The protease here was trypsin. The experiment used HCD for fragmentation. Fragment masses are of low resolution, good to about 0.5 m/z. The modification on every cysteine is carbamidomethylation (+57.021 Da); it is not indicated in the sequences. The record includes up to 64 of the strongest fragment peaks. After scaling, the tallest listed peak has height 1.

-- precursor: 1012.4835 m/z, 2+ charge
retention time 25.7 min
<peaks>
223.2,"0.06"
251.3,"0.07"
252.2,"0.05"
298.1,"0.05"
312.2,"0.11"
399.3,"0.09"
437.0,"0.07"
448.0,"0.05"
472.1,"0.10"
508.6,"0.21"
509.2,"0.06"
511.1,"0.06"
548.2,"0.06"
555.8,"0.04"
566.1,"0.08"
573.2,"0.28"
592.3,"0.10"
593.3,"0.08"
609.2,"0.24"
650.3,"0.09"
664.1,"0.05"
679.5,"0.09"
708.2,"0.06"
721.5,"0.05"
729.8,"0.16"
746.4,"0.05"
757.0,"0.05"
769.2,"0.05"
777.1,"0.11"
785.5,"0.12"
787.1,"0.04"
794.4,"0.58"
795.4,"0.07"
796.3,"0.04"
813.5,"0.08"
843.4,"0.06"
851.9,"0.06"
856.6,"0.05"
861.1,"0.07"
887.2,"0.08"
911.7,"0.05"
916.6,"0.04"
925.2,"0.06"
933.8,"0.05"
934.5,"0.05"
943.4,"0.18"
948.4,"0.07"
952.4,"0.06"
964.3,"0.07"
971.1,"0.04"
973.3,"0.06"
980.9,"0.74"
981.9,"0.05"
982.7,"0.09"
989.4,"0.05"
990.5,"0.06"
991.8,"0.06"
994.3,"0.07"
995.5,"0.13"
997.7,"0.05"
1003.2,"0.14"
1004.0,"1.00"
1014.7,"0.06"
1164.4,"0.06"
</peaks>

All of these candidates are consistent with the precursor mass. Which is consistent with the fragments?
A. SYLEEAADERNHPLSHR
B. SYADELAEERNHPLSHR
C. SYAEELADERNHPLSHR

Option B.

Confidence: 99%
Assignments:
m/z 794.4: y13²⁺
m/z 573.2: y9²⁺
m/z 609.2: y5
m/z 729.8: y12²⁺
m/z 785.5: y13-H2O²⁺
m/z 312.2: y2
m/z 592.3: y5-NH3
m/z 679.5: b6
m/z 399.3: y3
m/z 813.5: b14²⁺
m/z 566.1: b5
m/z 437.0: b4
m/z 223.2: a2
m/z 1164.4: b10
m/z 548.2: b5-H2O
m/z 990.5: b9-H2O
m/z 851.9: y14²⁺
m/z 746.4: y6